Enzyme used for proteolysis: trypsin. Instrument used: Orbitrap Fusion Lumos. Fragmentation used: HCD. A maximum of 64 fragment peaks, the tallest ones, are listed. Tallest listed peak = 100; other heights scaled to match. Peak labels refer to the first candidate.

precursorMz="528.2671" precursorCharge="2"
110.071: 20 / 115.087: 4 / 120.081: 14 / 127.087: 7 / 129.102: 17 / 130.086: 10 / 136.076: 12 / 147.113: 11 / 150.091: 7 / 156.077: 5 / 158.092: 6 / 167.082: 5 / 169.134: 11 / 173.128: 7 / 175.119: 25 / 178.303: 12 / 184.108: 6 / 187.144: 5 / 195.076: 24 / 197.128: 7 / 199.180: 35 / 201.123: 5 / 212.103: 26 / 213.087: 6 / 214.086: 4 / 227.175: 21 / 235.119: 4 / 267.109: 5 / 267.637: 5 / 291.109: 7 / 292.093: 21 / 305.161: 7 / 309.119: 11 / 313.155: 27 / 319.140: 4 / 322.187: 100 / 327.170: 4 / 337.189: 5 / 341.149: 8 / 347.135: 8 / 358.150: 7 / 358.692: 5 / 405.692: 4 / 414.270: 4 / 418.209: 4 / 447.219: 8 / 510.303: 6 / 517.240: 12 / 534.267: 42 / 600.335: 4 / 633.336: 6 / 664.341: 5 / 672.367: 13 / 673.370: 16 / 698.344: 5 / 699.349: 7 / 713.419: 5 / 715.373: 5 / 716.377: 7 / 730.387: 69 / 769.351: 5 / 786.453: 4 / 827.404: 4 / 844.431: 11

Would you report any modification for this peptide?
No reportable modification.

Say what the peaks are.
y1 = 175.119, y2 = 322.187, y4 = 534.267, y4++ = 267.637, y5 = 633.336, y6 = 730.387, y7 = 844.431, b2 = 212.103, y1-NH3 = 158.092, y2-NH3 = 305.161, y4-NH3 = 517.240, y7-NH3 = 827.404, b2-NH3 = 195.076, b3-NH3 = 309.119, a2 = 184.108, internal PV-CO = 169.134, internal PV = 197.128, internal PD = 213.087, imm. F = 120.081

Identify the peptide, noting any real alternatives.
NPNPVPDFR [0.99]

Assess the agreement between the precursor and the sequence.
Theoretical m/z 528.2671; mass error +0.1 ppm.

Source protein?
Hemocytin (O3P69_017069, A0AAW0TU39), residues 5274 to 5282.

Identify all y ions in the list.
y1, y2, y4, y5, y6 and y7.

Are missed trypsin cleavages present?
No missed sites.